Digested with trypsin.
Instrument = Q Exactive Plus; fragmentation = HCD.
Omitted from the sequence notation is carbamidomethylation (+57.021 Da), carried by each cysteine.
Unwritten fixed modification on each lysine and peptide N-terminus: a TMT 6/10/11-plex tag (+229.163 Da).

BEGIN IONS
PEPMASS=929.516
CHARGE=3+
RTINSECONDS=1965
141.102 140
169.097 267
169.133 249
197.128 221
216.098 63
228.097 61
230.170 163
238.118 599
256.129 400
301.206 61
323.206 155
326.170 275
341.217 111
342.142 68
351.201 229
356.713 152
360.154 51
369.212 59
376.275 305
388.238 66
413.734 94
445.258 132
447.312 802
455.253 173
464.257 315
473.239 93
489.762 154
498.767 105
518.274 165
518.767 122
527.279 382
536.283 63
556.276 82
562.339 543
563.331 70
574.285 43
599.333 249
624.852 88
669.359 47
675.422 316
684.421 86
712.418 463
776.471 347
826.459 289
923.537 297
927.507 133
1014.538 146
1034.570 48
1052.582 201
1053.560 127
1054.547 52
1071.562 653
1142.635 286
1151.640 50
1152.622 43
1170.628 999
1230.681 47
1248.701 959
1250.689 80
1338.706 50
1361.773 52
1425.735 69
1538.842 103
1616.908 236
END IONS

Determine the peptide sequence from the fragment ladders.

The 3+ precursor ion, m/z 929.516, has neutral mass 2785.526 Da.

y-ion series, C-terminus onward, starting at 19.018 (water plus a proton):
y1 376.275: +357.257 = K(+229.16)
y2 447.312: +71.037 = A
y3 562.339: +115.027 = D
y4 675.422: +113.083 = L/I
y5 776.471: +101.049 = T
y6 923.537: +147.066 = F
y7 1052.582: +129.045 = E
y8 1151.640: +99.058 = V
y9 1248.701: +97.061 = P
y10 1361.773: +113.072 = L/I
y? 1616.908: +255.135 = a gap, left open
MH+ exceeds the last y ion by 1169.63, corresponding to a gap, left open

The b ions, taken from the N-terminus, build up from a proton (1.007):
b1 301.206: +300.199 = A with the terminal +229.16
b2 388.238: +87.032 = S
b3 445.258: +57.020 = G
b5 599.333: +154.075 = a gap, perhaps G + P
b6 712.418: +113.085 = L/I
b7 826.459: +114.041 = N
b8 927.507: +101.048 = T
b9 1014.538: +87.031 = S
b10 1071.562: +57.024 = G
b11 1170.628: +99.066 = V
b13 1338.706: +168.078 = a gap, perhaps A + P
b15 1538.842: +200.136 = a gap, perhaps L/I + S, or T + V

Between the cleavages of b 1338.706 and y 1361.773, by the precursor mass: 87.06 = S

The steps fix ASG[gap 154.075]LNTSGV[gap 168.078]SLPVEFTLDAK, where a mass stands for residues that they leave open. Any L could be I.

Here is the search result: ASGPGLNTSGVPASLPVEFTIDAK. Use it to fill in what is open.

PG weighs 154.074, for the gap of 154.075.
PA weighs 168.090, for the gap of 168.078.
The peptide's calculated mass is 2785.527 Da.

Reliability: 99%
Identified fragments:
m/z 141.102: internal PA-CO
m/z 169.097: internal PA
m/z 169.133: internal VP-CO
m/z 197.128: internal VP
m/z 216.098: internal NT
m/z 230.170: intact tag
m/z 238.118: internal PAS-H2O
m/z 256.129: internal PAS
m/z 301.206: b1
m/z 326.170: internal PVE
m/z 369.212: internal PASL
m/z 376.275: y1
m/z 388.238: b2
m/z 445.258: b3
m/z 447.312: y2
m/z 473.239: internal PVEF
m/z 562.339: y3
m/z 574.285: internal PVEFT
m/z 599.333: b5
m/z 624.852: y9^2
m/z 675.422: y4
m/z 684.421: a6
m/z 712.418: b6
m/z 776.471: y5
m/z 826.459: b7
m/z 923.537: y6
m/z 927.507: b8
m/z 1014.538: b9
m/z 1034.570: y7-H2O
m/z 1052.582: y7
m/z 1071.562: b10
m/z 1142.635: a11
m/z 1151.640: y8
m/z 1152.622: b11-H2O
m/z 1170.628: b11
m/z 1230.681: y9-H2O
m/z 1248.701: y9
m/z 1338.706: b13
m/z 1361.773: y10
m/z 1538.842: b15
m/z 1616.908: y13